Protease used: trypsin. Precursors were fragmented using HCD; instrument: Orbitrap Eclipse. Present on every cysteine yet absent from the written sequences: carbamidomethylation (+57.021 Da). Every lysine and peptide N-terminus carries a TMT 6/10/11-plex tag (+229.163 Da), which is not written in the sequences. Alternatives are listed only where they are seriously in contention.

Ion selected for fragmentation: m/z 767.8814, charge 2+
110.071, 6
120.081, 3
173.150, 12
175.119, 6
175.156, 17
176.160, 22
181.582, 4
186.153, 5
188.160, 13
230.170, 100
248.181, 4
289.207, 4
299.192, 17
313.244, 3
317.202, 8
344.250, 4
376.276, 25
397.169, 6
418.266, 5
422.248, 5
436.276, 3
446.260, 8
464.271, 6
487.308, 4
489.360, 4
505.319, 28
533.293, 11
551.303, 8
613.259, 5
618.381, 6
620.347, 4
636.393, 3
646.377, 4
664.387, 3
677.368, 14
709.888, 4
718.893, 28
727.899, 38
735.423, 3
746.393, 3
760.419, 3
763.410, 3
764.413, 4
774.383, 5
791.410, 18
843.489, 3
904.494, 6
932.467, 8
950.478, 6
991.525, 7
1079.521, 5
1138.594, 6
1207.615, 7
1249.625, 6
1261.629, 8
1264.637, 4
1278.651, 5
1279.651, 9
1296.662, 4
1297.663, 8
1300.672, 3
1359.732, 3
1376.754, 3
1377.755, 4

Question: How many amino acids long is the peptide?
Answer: Length: 9 residues.

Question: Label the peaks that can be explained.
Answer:
y1 +K	376.276
y2 +E	505.319
y3 +D	620.347
y4 +G	677.368
y5 +N	791.410
y6 +I	904.494
y7 +S	991.525
y8 +F	1138.594
b1 +S[Phospho]	397.169
y2-H2O	487.308
y5-NH3	774.383
b2-H3PO4	446.260
b3-H3PO4	533.293
b3-H2O	613.259
b4-H3PO4	646.377
b5-H3PO4	760.419
b7-H3PO4	932.467
parent-H3PO4(2+)	718.893
imm(F)	120.081
tag ion	230.170

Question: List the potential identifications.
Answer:
#1 S[Phospho]FSINGDEK, probability 0.99